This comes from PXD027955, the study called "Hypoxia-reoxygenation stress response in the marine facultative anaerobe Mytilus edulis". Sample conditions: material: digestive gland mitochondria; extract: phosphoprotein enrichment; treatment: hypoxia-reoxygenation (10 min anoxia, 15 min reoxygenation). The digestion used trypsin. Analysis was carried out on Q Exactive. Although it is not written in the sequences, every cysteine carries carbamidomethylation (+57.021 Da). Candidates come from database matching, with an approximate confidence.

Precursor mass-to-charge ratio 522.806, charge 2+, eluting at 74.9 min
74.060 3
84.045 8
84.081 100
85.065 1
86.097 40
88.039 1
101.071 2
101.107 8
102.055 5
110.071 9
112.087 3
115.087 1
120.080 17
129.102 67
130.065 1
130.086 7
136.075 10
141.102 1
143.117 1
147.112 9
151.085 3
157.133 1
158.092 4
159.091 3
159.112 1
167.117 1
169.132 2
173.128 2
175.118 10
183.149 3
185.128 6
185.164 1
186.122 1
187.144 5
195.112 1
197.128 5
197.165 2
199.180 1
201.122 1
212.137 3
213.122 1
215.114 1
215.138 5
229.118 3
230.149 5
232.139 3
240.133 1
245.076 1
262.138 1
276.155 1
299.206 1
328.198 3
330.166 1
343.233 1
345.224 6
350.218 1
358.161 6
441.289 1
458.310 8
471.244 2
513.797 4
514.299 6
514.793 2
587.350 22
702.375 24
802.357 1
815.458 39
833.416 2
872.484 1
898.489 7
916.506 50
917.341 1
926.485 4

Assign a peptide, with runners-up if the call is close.
- KTLDELLGR (prob. 0.99)

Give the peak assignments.
ion	m/z
K-NH3 immonium	84.081
y8	916.506
L/I immonium	86.097
y7	815.458
y6	702.375
y5	587.350
y1	175.118
a1	101.107
y4	458.310
E-H2O immonium	84.045
y8-H2O	898.489
y3	345.224
LDE internal	358.161
TL-CO internal	187.144
TL-H2O internal	197.128
b2	230.149
TL internal	215.138
E immonium	102.055
parent-H2O++	513.797
y1-NH3	158.092
y2	232.139
b2-H2O	212.137
T immonium	74.060
LD internal	229.118
R-NH3 immonium	112.087
y3-NH3	328.198
LDEL internal	471.244
LD-CO internal	201.122
DE internal	245.076
D immonium	88.039
b2-NH3	213.122
y2-NH3	215.114
TLD internal	330.166
b3	343.233

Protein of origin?
LMAN1 (MEDL_21313, A0A8S3REJ3), residues 671 to 679; number of other genes with the same peptide: 1.

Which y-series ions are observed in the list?
y1, y2, y3, y4, y5, y6, y7 and y8.